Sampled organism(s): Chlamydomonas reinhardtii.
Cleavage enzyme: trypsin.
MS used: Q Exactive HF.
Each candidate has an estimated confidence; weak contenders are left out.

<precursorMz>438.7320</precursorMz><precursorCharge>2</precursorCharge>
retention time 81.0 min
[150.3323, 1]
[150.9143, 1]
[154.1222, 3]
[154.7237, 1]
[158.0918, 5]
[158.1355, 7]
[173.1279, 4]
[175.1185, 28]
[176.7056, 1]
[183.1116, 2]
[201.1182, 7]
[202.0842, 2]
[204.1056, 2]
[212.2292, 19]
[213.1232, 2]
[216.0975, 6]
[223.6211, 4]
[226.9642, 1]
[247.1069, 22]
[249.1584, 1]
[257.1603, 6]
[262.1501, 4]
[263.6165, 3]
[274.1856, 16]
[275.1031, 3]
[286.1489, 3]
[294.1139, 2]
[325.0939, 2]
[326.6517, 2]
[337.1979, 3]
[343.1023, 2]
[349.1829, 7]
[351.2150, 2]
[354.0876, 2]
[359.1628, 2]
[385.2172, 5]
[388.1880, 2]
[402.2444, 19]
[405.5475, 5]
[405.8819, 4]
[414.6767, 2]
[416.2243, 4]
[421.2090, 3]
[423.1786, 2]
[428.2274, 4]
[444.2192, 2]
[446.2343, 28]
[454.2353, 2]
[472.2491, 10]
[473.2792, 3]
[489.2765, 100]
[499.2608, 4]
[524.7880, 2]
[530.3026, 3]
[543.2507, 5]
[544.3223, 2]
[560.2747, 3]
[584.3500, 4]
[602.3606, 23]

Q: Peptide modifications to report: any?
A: Yes, it bears cyclisation to pyroglutamate on the N-terminus.

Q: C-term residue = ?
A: Arginine [R].

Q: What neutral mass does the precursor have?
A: First m/z − 1.00728, then × 2: 875.449 Da.

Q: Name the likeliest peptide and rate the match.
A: {"(-17.03)-QYLSQVR": "98%"}

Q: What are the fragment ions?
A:
175.12 y1
274.19 y2
402.24 y3
489.28 y4
602.36 y5
275.10 b2
388.19 b3
158.09 y1-NH3
257.16 y2-NH3
385.22 y3-NH3
472.25 y4-NH3
584.35 y5-H2O
247.11 a2
216.10 int(SQ)

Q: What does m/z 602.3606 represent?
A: m/z 602.3606 = y5; the last 5 residues (LSQVR), charge 1+.

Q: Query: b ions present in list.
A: b2 and b3.